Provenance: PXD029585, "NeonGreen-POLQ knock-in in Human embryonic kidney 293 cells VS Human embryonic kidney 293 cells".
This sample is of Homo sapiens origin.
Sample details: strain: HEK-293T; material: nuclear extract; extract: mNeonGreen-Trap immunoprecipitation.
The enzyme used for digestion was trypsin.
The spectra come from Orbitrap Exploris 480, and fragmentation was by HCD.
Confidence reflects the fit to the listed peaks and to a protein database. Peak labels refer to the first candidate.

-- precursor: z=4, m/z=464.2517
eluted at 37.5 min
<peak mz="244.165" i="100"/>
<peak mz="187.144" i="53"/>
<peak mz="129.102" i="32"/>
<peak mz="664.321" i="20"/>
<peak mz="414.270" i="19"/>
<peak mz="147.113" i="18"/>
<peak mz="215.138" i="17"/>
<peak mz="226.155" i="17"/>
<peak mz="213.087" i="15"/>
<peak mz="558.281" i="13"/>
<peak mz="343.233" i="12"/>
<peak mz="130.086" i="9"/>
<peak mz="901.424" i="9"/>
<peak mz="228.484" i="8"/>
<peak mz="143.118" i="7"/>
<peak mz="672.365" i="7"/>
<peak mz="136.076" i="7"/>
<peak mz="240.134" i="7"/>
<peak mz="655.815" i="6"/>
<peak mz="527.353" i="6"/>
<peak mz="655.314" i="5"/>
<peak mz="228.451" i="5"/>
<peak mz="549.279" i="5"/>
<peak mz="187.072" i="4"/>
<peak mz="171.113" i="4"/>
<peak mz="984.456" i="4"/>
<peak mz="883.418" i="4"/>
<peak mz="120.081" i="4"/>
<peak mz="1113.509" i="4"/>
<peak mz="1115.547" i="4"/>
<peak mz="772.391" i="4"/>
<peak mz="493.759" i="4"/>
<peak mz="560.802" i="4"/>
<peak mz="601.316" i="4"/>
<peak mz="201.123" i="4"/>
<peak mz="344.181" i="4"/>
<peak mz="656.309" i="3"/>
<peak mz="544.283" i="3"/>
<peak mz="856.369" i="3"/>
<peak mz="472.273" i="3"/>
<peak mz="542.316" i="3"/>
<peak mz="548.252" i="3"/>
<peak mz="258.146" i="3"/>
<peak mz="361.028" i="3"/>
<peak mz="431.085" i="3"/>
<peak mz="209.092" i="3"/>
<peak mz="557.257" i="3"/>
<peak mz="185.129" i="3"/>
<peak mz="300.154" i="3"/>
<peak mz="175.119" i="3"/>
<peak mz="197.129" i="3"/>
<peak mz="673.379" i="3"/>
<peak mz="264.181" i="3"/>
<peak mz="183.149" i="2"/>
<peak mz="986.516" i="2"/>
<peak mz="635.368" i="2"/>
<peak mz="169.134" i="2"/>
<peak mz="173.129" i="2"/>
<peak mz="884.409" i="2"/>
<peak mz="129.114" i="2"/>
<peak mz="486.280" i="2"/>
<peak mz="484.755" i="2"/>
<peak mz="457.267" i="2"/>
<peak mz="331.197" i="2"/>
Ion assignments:
mz,ion
147.113,y1
244.165,y2
343.233,y3
414.270,y4
527.353,y5
264.181,y5++
215.138,b2
344.181,b3
472.273,b4
601.316,b5
986.516,b9
493.759,b9++
1115.547,b10
558.281,b10++
664.321,b12++
129.102,y1-H2O
130.086,y1-NH3
226.155,y2-H2O
197.129,b2-H2O
484.755,b9-H2O++
549.279,b10-H2O++
655.314,b12-H2O++
655.815,b12-NH3++
187.144,a2
143.118,AV-CO internal
171.113,AV internal
185.129,IA internal
187.072,GE internal
213.087,PD internal
240.134,EK-H2O internal
258.146,EK internal
300.154,DIA internal
Peptide: TLEKEAKGEEPDIAVPK [99%]
Chemical formula: C81H136N20O29
Bond coverage: 11 of 16
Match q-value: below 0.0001
Protein match: Coiled-coil domain-containing protein 137 (CCDC137, Q6PK04)
Order not shown by the fragments: T1-L2, A6-E9, P11-D12